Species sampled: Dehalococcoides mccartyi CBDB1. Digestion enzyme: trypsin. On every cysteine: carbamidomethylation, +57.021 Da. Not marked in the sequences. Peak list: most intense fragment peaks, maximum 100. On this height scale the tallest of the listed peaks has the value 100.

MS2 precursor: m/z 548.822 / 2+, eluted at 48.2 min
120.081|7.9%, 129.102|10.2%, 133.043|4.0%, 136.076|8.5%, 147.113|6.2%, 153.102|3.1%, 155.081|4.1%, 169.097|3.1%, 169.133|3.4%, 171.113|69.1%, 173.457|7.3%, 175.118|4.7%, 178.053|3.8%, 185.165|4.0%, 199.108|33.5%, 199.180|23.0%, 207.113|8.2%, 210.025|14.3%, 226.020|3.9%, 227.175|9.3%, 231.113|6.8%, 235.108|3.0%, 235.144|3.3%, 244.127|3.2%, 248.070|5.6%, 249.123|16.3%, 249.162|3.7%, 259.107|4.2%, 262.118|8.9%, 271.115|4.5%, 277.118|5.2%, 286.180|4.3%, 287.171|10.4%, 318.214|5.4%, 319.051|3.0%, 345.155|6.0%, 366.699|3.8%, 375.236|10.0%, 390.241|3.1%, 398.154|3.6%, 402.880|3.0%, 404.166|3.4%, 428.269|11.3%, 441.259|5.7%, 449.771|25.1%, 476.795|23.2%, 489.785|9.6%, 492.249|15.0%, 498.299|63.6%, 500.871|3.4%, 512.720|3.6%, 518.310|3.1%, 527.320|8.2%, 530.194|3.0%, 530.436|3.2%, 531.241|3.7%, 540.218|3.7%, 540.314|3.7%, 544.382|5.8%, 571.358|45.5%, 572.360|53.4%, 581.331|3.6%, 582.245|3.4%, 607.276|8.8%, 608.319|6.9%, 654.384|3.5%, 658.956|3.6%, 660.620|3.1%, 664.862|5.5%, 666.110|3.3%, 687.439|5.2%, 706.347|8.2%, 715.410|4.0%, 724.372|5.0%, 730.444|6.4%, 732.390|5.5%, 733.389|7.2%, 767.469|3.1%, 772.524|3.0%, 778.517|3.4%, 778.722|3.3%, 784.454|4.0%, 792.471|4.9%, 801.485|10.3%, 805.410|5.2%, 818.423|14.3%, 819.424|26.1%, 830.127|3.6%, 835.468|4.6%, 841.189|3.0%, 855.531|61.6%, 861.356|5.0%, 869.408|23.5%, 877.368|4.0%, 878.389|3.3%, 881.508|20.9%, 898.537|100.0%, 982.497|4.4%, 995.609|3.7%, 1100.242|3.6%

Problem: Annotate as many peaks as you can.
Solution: 147.11: y1, 318.21: y2, 544.38: y4, 730.44: y6, 801.49: y7, 898.54: y8, 449.77: y8(2+), 498.30: y9(2+), 199.11: b2, 129.10: y1-H2O, 784.45: y7-NH3, 881.51: y8-NH3, 441.26: y8-NH3(2+), 489.79: y9-NH3(2+), 171.11: a2, 540.31: precursor-NH3(2+), 581.33: PAADLL internal

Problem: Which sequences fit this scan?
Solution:
- TPPAADLLK[+43.0058]K, probability 0.90